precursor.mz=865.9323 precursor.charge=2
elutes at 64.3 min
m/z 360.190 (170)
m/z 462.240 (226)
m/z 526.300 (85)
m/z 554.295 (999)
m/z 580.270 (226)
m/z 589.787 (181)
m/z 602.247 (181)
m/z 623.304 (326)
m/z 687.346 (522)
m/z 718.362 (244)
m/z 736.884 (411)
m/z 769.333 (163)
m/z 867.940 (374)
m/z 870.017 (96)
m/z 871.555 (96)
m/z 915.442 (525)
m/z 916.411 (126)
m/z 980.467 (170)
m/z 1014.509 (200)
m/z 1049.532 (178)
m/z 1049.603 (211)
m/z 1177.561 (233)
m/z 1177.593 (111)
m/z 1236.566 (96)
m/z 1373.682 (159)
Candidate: (pyro)-QFVPVYVTENMVGHK, 0.90
Precursor mass error: +0.2 ppm
Bonds covered: 5 of 14
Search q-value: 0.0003
Protein match: Small ribosomal subunit protein uS19 (rpsS, A5FMZ6)
Organism: Flavobacterium johnsoniae
Precursor neutral mass: 1729.850 Da
Order taken from the database: Q1-F2, P4-V5, T8-K15
Explained peaks: 360.190 internal PVY | 526.300 a(5) | 554.295 b(5) | 687.346 y(12)++ | 736.884 y(13)++ | 915.442 y(8) | 1014.509 y(9) | 1177.561 y(10) | 1373.682 y(12)

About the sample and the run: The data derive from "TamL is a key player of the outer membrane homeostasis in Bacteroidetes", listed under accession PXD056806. Derived from Flavobacterium johnsoniae. The sample: medium: CYE medium. The protein sample was treated with trypsin for digestion. Mass spectrometer: timsTOF Pro.